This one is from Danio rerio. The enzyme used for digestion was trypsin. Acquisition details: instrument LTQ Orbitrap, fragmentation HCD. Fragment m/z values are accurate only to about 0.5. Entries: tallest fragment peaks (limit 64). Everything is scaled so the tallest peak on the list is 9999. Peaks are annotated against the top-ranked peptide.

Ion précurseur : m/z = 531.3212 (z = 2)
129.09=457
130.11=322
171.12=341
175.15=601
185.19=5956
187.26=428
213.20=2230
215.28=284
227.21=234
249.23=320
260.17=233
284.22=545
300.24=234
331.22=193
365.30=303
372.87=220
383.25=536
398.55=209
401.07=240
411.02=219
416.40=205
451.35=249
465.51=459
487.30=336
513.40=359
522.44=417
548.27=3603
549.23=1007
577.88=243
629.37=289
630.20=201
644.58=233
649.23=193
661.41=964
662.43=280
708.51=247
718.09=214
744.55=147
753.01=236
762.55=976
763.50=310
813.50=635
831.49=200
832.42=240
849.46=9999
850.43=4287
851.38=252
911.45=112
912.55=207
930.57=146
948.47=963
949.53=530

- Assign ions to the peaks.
  y1 +R (175.15), y3 +YI (451.35), y4 +P (548.27), y5 +L (661.41), y6 +T (762.55), y7 +S (849.46), y8 +V (948.47), b2 +IV (213.20), b3 +S (300.24), y7-H2O (831.49), y7-NH3 (832.42), y8-H2O (930.57), b4-H2O (383.25), a2 (185.19), parent-H2O(2+) (522.44), y4+i (549.23), y5+i (662.43), y6+i (763.50), y7+i (850.43), y8+i (949.53)

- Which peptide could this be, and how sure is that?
  IVSTLPYIR, high

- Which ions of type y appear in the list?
  y1, y3, y4, y5, y6, y7 and y8.

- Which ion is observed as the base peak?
  At m/z 849.46: y7, corresponding to the last 7 residues (STLPYIR), charge 1+.

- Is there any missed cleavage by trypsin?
  No.

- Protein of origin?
  DNA-directed RNA polymerase subunit beta (polr2b, A0A8M1N6S0), residues 256 to 264.